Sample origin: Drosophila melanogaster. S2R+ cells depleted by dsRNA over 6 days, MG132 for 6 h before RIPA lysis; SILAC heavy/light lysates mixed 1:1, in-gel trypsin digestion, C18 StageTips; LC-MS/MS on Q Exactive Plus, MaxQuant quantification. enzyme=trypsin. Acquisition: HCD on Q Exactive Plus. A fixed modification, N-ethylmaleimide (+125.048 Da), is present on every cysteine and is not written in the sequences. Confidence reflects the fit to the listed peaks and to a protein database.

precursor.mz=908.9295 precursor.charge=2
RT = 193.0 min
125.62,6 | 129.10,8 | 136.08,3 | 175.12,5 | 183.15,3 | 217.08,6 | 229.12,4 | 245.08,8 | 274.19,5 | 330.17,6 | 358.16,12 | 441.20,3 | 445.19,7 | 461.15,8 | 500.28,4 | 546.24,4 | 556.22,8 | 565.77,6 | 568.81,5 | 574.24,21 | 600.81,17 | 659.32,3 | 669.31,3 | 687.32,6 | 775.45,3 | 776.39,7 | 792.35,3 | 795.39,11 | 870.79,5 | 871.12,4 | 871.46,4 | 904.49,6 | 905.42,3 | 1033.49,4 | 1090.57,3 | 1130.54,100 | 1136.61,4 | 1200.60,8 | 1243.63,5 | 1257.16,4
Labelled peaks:
175.12 y1
792.35 y6
1033.49 y9
1130.54 y10
565.77 y10^2
1243.63 y11
217.08 b2
330.17 b3
445.19 b4
574.24 b5
687.32 b6
556.22 b5-18
669.31 b6-18
546.24 a5
659.32 a6
229.12 internal DI
245.08 internal DE
358.16 internal IDE
Top candidate: TDIDEIPGALCGFQGR
Confidence: near certain
Also possible: nothing close
Modifications: only the fixed ones
Molecular formula: C78H121N21O27S
Mass error: -0.9 ppm
Intensity explained: 64%
Backbone bonds with an ion: 8 of 15
Species: Drosophila melanogaster